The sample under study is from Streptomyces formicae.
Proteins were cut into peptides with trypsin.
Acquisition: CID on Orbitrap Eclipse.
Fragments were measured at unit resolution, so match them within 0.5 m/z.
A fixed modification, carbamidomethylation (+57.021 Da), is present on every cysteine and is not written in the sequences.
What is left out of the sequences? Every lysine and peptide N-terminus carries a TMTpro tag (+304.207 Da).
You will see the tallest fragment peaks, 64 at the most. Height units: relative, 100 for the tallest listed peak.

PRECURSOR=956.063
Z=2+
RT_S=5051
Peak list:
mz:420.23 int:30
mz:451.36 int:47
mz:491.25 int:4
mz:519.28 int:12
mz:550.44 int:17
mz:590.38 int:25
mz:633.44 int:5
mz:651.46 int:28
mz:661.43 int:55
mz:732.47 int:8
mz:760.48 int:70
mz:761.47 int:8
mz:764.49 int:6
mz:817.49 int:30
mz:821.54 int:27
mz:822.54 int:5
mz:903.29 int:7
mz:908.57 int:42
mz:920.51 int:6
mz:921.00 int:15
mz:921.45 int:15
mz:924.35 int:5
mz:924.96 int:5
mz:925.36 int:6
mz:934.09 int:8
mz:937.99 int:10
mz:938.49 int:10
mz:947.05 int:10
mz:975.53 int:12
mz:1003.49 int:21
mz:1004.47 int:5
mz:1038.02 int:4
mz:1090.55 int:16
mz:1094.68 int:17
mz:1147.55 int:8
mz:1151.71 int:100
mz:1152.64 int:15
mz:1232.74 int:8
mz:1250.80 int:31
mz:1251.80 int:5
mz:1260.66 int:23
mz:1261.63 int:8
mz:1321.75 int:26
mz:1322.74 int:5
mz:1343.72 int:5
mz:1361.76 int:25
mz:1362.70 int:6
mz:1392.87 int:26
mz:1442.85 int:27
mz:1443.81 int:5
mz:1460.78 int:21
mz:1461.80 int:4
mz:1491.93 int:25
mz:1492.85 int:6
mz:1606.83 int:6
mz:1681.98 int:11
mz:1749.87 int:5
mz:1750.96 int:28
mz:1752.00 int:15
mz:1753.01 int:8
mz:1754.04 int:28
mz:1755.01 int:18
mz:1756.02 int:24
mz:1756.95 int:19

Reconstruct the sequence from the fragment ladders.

A neutral mass of 1910.111 Da follows from the precursor at m/z 956.063 with charge 2+.

y-ion ladder, read starting at the C-terminus, from H2O plus a proton (19.018):
y1 451.36: +432.34 = K(+304.21)
y2 550.44: +99.08 = V
y3 651.46: +101.02 = T
y4 764.49: +113.03 = L/I
y5 821.54: +57.05 = G
y6 908.57: +87.03 = S
y7 1094.68: +186.11 = W
y8 1151.71: +57.03 = G
y9 1250.80: +99.09 = V
y10 1321.75: +70.95 = A
y11 1392.87: +71.12 = A
y12 1491.93: +99.06 = V
Interval from the last y ion to the full peptide (MH+): 419.19 = D with the terminal +304.21

Beginning at a proton (1.007), read the b ions from the N-terminus:
b1 420.23: +419.22 = D with the terminal +304.21
b2 519.28: +99.05 = V
b3 590.38: +71.10 = A
b4 661.43: +71.05 = A
b5 760.48: +99.05 = V
b6 817.49: +57.01 = G
b7 1003.49: +186.00 = W
b8 1090.55: +87.06 = S
b9 1147.55: +57.00 = G
b10 1260.66: +113.11 = L/I
b11 1361.76: +101.10 = T
b12 1460.78: +99.02 = V
What is left from the last b ion to MH+ less water: 432.33 = K(+304.21)

The peptide that matches is DVAAVGWSGLTVK, with a calculated mass of 1910.112 Da. Telling L from I takes more than these masses.

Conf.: near certain
Ion assignments: 1151.71 [y8], 760.48 [b5], 661.43 [b4], 451.36 [y1], 908.57 [y6], 1250.80 [y9], 420.23 [b1], 817.49 [b6], 651.46 [y3], 821.54 [y5], 1442.85 [b12-H2O], 1321.75 [y10], 1392.87 [y11], 590.38 [b3], 1491.93 [y12], 1361.76 [b11], 1260.66 [b10], 1003.49 [b7], 1460.78 [b12], 1094.68 [y7], 550.44 [y2], 1090.55 [b8], 1152.64 [y8 iso1], 519.28 [b2], 947.05 [prec-H2O²⁺], 1261.63 [b10 iso1], 761.47 [b5 iso1], 1147.55 [b9], 732.47 [a5], 1362.70 [b11 iso1], 764.49 [y4], 1492.85 [y12 iso1], 1322.74 [y10 iso1], 1251.80 [y9 iso1], 1004.47 [b7 iso1], 822.54 [y5 iso1], 1343.72 [b11-H2O], 1461.80 [b12 iso1], 491.25 [a2]